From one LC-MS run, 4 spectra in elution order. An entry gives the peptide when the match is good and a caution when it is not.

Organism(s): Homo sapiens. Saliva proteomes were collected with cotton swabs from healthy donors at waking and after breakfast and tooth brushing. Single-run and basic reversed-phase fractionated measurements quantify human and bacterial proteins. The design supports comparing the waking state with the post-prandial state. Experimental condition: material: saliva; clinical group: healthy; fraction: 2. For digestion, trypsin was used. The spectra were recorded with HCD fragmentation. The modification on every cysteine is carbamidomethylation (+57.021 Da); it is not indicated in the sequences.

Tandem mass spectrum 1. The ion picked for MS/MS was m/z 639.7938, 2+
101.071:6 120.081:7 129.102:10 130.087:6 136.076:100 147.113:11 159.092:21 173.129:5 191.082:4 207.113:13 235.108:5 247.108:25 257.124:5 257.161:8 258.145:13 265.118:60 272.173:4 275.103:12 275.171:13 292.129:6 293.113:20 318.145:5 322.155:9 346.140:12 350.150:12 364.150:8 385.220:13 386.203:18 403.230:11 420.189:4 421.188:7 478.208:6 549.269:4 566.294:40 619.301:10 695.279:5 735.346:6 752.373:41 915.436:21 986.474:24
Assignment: Q[+0.9840]YAYWYQQK
P(correct): 0.99
Modified residues: deamidation on Q1; Theoretical neutral mass: 1277.5717 Da; Mass error: +1.1 ppm; Cleavages seen: 7 of 8; Protein's organism: Homo sapiens; Neutral mass: 1277.573 Da
Peak identities:
101.071 6 immonium Q
120.081 7 none
129.102 10 y1-H2O
130.087 6 y1-NH3
136.076 100 immonium Y
147.113 11 y1
159.092 21 immonium W
173.129 5 none
191.082 4 none
207.113 13 int YA-CO
235.108 5 int YA
247.108 25 none
257.124 5 int QQ
257.161 8 y2-H2O
258.145 13 y2-NH3
265.118 60 a2
272.173 4 none
275.103 12 b2-H2O
275.171 13 y2
292.129 6 int YQ
293.113 20 b2
318.145 5 none
322.155 9 int YW-CO
346.140 12 b3-H2O
350.150 12 int YW
364.150 8 b3
385.220 13 y3-H2O
386.203 18 y3-NH3
403.230 11 y3
420.189 4 int YQQ
421.188 7 int AYW
478.208 6 int WYQ
549.269 4 y4-NH3
566.294 40 y4
619.301 10 none
695.279 5 b5-H2O
735.346 6 y5-NH3
752.373 41 y5
915.436 21 y6
986.474 24 y7

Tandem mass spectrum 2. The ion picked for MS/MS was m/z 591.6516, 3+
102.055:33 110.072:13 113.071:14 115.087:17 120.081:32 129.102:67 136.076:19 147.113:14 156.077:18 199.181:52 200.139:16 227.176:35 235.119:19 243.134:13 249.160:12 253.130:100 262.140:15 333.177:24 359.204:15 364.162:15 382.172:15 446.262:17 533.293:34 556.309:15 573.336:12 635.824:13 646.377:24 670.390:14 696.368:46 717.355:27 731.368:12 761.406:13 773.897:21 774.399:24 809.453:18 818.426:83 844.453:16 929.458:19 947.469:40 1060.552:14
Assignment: AKLDGVQLEGDLSLADK selected as M+1
P(correct): 0.90
Modified residues: none; Theoretical neutral mass: 1770.9363 Da; Cleavages seen: 11 of 16; Protein's organism: Homo sapiens; Neutral mass: 1771.933 Da (M+1 peak)
Peak identities:
102.055 33 immonium E
110.072 13 none
113.071 14 none
115.087 17 none
120.081 32 none
129.102 67 y1-H2O
136.076 19 none
147.113 14 y1
156.077 18 none
199.181 52 none
200.139 16 b2
227.176 35 none
235.119 19 none
243.134 13 none
249.160 12 none
253.130 100 none
262.140 15 y2
333.177 24 y3
359.204 15 none
364.162 15 none
382.172 15 none
446.262 17 y4
533.293 34 y5
556.309 15 none
573.336 12 none
635.824 13 y12-NH3++
646.377 24 y6
670.390 14 none
696.368 46 none
717.355 27 none
731.368 12 none
761.406 13 y7
773.897 21 none
774.399 24 none
809.453 18 none
818.426 83 y8
844.453 16 none
929.458 19 y9-H2O
947.469 40 y9
1060.552 14 y10

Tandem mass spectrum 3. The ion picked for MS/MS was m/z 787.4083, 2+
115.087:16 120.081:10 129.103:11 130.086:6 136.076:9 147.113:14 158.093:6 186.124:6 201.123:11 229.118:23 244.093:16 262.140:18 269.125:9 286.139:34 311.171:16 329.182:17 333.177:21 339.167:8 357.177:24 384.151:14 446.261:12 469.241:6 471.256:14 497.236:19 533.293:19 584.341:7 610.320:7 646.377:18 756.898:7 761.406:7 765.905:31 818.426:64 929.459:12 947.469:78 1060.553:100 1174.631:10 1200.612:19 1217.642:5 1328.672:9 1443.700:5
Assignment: LDGVQLEGDLSLADK selected as M+1
P(correct): 0.90
Modified residues: none; Theoretical neutral mass: 1571.8043 Da; Cleavages seen: 12 of 14; Protein's organism: Homo sapiens; Neutral mass: 1572.802 Da (M+1 peak)
Peak identities:
115.087 16 none
120.081 10 none
129.103 11 y1-H2O
130.086 6 y1-NH3
136.076 9 none
147.113 14 y1
158.093 6 none
186.124 6 none
201.123 11 a2
229.118 23 b2
244.093 16 none
262.140 18 y2
269.125 9 none
286.139 34 b3
311.171 16 none
329.182 17 none
333.177 21 y3
339.167 8 none
357.177 24 none
384.151 14 none
446.261 12 y4
469.241 6 none
471.256 14 none
497.236 19 none
533.293 19 y5
584.341 7 none
610.320 7 none
646.377 18 y6
756.898 7 none
761.406 7 y7
765.905 31 none
818.426 64 y8
929.459 12 y9-H2O
947.469 78 y9
1060.553 100 y10
1174.631 10 none
1200.612 19 none
1217.642 5 none
1328.672 9 none
1443.700 5 none

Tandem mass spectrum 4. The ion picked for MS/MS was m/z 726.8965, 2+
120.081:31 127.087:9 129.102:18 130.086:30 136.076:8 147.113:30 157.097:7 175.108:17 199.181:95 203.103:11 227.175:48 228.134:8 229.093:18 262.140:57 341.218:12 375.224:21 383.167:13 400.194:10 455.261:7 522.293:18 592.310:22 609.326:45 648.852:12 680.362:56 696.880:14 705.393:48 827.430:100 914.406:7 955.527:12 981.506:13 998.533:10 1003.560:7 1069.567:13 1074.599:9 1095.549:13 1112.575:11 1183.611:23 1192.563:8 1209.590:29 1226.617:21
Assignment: [+43.0058]-LLNNKFASFIDK
P(correct): 0.70
Lower-ranked matches: LLNNK[+43.0058]FASFIDK (confidence 0.30)
Protein's organism: Homo sapiens; Neutral mass: 1451.778 Da
Peak identities under the best match:
120.081 31 immonium F
127.087 9 none
129.102 18 a1
130.086 30 y1-NH3
136.076 8 none
147.113 30 y1
157.097 7 b1
175.108 17 none
199.181 95 none
203.103 11 none
227.175 48 none
228.134 8 int LN
229.093 18 int NN
262.140 57 y2
341.218 12 none
375.224 21 y3
383.167 13 none
400.194 10 none
455.261 7 none
522.293 18 y4
592.310 22 y10++
609.326 45 y5
648.852 12 y11++
680.362 56 y6
696.880 14 none
705.393 48 none
827.430 100 y7
914.406 7 none
955.527 12 y8
981.506 13 none
998.533 10 none
1003.560 7 none
1069.567 13 y9
1074.599 9 none
1095.549 13 none
1112.575 11 none
1183.611 23 y10
1192.563 8 none
1209.590 29 none
1226.617 21 none